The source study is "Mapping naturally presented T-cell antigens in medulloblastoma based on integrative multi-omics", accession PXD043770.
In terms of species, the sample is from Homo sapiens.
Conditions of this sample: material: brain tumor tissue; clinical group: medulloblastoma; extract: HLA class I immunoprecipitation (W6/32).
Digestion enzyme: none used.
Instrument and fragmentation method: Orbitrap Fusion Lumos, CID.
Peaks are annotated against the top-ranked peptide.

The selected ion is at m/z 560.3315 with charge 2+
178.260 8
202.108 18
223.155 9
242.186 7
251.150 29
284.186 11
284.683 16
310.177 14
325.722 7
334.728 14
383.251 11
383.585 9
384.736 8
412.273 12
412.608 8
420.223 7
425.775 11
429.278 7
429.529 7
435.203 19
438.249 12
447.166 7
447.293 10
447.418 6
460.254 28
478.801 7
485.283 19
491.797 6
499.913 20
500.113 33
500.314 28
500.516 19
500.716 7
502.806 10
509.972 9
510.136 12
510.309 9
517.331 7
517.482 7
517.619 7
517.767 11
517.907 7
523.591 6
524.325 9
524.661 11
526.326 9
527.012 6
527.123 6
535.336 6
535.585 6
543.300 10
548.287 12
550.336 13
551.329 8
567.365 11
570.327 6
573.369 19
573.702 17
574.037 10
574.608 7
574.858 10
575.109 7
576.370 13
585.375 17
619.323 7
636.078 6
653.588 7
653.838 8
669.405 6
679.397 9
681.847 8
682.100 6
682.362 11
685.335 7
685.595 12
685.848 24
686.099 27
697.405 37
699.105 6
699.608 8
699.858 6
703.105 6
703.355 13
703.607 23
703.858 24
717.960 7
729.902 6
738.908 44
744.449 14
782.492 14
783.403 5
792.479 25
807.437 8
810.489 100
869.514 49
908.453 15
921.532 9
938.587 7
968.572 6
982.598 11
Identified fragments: [(570.327, "y4"), (869.514, "y7 +TVV"), (982.598, "y8 +L"), (251.150, "b2 +HL"), (550.336, "b5 +TVV"), (223.155, "a2"), (551.329, "precursor-H2O²⁺")]
Peptide call: HLTVVILYY-(-0.98)
Confidence: highly likely
Lower-ranked matches: none
Modified residues: amidation on the C-terminus
Monoisotopic mass: 1118.6488 Da
Error: -0.3 ppm
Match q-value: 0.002
Taxon: Homo sapiens
Observed mass: 1118.648 Da
Stretches of unproven order: T3-V5, I6-Y9